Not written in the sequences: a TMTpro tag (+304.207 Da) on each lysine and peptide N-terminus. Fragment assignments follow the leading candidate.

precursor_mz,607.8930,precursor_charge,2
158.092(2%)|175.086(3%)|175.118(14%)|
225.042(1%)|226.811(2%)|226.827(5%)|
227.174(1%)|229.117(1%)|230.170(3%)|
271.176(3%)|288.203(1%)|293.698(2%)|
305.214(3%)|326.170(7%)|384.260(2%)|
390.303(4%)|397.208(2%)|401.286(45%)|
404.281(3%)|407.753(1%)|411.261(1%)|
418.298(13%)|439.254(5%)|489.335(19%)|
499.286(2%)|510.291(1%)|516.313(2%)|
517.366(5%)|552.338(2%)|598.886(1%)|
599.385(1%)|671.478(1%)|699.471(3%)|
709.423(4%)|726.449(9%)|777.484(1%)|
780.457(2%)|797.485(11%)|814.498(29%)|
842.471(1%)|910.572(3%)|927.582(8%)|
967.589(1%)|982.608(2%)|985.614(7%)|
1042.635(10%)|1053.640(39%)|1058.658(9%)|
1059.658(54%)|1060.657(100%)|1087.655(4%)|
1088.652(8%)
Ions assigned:
y(1) +R	175.12
y(2) +I	288.20
y(3) +L	401.29
y(4) +D	516.31
y(6) +PL	726.45
y(7) +A	797.49
b(1) +L	418.30
b(2) +A	489.34
b(4) +PL	699.47
b(5) +D	814.50
b(6) +L	927.58
y(1)-NH3	158.09
y(2)-NH3	271.18
y(3)-NH3	384.26
y(4)-NH3	499.29
y(6)-NH3	709.42
y(7)-NH3	780.46
a(1)	390.30
a(4)	671.48
precursor-H2O^2+	598.89
precursor-NH3^2+	599.39
int PLD	326.17
int APLD	397.21
int PLDL	439.25
int PLDLI	552.34
tag ion	305.21
Candidates, best first: {"LAPLDLIR": 0.99}
Modifications: only the fixed ones
Formula: C50[13C]7H100N12[15N]2O14
Calculated monoisotopic mass: 1213.7719 Da
Precursor error: -0.4 ppm
Share of listed intensity explained: 42%
Precursor neutral mass: 1213.771 Da
Residues whose order the peaks leave open: P3-L4

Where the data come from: The enzyme used for digestion was trypsin. These spectra were measured on Orbitrap Fusion Lumos.